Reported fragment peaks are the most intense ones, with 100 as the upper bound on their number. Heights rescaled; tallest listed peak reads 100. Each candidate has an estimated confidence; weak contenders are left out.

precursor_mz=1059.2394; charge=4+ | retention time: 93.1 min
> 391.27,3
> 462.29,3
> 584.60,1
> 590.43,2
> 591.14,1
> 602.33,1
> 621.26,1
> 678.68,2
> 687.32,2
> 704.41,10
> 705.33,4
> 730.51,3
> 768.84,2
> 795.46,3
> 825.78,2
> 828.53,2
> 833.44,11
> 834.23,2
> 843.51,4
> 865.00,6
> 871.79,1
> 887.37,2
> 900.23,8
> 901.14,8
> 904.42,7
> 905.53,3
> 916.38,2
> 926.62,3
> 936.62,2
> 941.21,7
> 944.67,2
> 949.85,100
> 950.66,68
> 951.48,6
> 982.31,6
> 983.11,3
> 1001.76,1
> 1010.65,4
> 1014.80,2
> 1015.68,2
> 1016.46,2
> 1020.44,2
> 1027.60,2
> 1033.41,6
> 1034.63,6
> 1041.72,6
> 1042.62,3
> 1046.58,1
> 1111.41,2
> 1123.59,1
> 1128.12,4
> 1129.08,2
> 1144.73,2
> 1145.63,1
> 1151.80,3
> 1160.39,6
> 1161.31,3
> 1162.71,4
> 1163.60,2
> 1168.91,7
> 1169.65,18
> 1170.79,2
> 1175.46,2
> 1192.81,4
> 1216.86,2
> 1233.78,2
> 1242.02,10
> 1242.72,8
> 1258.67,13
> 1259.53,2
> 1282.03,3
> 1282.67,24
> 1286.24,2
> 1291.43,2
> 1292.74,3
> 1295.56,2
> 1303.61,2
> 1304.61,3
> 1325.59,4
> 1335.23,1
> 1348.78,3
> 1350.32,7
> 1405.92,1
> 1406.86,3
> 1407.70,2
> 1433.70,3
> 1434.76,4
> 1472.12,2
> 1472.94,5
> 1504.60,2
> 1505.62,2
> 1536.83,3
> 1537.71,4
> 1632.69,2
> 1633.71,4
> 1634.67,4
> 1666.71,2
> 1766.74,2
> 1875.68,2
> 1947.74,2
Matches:
- [TMT6plex]-AK[TMT6plex]QEPEVN[Deamidated]GGSGDAVPSGNEVSENMEEEAENQAESR: medium
- [TMT6plex]-AK[TMT6plex]Q[Deamidated]EPEVNGGSGDAVPSGNEVSENMEEEAENQAESR: very low
- [TMT6plex]-AK[TMT6plex]QEPEVNGGSGDAVPSGNEVSEN[Deamidated]MEEEAENQAESR: very low
Localization is not certain.
Source protein: Nuclear autoantigenic sperm protein (NASP, P49321); Organism: Homo sapiens; Neutral mass: 4232.928 Da
Marked peaks (first sequence):
| m/z | ion |
|---|---|
| 949.85 | b15^2 |
| 833.44 | y7 |
| 1242.02 | b21^2 |
| 704.41 | y6 |
| 900.23 | b14^2 or b23^3 |
| 904.42 | y8 |
| 1033.41 | y9 |
| 865.00 | b13^2 |
| 705.33 | y6 13C |
| 1162.71 | y10 |
| 905.53 | y8 13C |
| 391.27 | y3 |
| 462.29 | y4 |
| 926.62 | y16^2 |
| 1406.86 | b24^2 |
| 1163.60 | y10 13C |
| 590.43 | y5 |

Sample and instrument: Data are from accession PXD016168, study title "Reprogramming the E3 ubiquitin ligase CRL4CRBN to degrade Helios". The sample under study is from Homo sapiens. Sample details: run type: fraction series; strain: Jurkat; material: cells; health: T-cell acute lymphoblastic leukemia cell line; time: 4 hours; tmt channels: vehicle (DMSO) x3, ALV1 1 µM, ALV2 1 µM; fraction: 13. The digestion used trypsin. The peptide ions were fragmented by CID; the mass spectrometer was Orbitrap Fusion Lumos. Fragment tolerance: 0.5 m/z.